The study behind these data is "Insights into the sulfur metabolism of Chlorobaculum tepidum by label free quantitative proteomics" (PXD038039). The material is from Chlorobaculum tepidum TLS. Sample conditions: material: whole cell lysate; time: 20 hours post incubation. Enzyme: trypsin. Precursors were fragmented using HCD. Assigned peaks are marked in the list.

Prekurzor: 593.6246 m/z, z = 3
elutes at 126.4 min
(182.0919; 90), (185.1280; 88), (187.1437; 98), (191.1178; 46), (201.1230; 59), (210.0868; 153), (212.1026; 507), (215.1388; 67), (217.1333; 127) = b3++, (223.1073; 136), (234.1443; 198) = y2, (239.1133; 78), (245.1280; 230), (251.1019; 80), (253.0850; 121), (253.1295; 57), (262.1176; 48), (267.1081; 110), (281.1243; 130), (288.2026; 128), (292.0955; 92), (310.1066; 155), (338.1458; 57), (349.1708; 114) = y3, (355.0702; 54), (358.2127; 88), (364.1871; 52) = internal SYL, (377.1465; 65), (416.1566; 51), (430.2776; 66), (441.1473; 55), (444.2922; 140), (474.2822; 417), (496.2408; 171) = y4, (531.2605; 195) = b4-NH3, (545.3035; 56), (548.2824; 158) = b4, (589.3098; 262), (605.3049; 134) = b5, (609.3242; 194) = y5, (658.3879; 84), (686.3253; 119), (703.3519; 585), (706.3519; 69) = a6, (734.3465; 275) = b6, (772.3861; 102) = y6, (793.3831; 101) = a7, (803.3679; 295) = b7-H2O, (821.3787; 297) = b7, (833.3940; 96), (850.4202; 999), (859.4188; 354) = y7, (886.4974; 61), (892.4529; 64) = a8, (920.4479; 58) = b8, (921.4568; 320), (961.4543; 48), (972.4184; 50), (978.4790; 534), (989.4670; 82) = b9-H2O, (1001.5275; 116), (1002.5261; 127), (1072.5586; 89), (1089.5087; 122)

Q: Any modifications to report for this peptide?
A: No.

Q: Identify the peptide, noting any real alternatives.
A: RIYDGESVSYLFDSK (0.99)
Probably co-isolated: IADDLLDAAIR (2+), giving 185.1280 is b2 | 288.2026 is y2 | 430.2776 is y4 | 545.3035 is y5 | 658.3879 is y6 | 886.4974 is y8 | 1001.5275 is y9 | 1072.5586 is y10